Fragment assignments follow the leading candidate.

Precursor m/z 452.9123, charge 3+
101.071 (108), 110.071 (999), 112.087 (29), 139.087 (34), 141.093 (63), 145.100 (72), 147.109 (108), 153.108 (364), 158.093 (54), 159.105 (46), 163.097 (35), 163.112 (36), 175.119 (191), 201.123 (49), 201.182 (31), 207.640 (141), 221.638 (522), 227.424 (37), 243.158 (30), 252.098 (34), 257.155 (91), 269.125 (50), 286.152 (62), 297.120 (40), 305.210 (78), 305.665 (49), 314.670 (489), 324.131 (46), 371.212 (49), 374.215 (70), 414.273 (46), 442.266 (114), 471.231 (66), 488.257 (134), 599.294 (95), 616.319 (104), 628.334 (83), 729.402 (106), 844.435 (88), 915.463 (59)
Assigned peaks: 101.071 -> Imm-Q, 110.071 -> Imm-H, 112.087 -> Imm-R-NH3, 158.093 -> y1-NH3, 175.119 -> y1, 221.638 -> b1(2+), 257.155 -> b2(2+), 286.152 -> y2-NH3, 305.210 -> intact tag, 305.665 -> b3-H2O(2+), 314.670 -> b3(2+), 371.212 -> b4(2+), 374.215 -> y3, 414.273 -> a1, 442.266 -> b1, 471.231 -> y4-NH3, 488.257 -> y4, 599.294 -> y5-NH3, 616.319 -> y5, 628.334 -> b3, 729.402 -> y6, 844.435 -> y7, 915.463 -> y8
Candidate: (+304.21)-HADLQNAQR (0.99)
Elemental formula: C49[13C]7H93N20[15N]O18
Backbone bonds with an ion: 7 of 8
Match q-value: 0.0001
Order not fixed by the main ion series: A7-Q8

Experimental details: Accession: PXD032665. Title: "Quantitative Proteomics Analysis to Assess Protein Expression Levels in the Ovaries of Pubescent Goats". The analysed material came from Capra hircus. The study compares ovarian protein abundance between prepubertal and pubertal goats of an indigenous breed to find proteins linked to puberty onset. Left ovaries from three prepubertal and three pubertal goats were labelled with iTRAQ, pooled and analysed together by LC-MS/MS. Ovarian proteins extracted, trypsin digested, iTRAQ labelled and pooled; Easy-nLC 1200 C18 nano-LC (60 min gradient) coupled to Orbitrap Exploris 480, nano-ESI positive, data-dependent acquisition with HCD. Sample details: strain: Anhui white goat; material: ovary; itraq mix: prepubertal and pubertal ovaries. The peptides result from digestion with trypsin.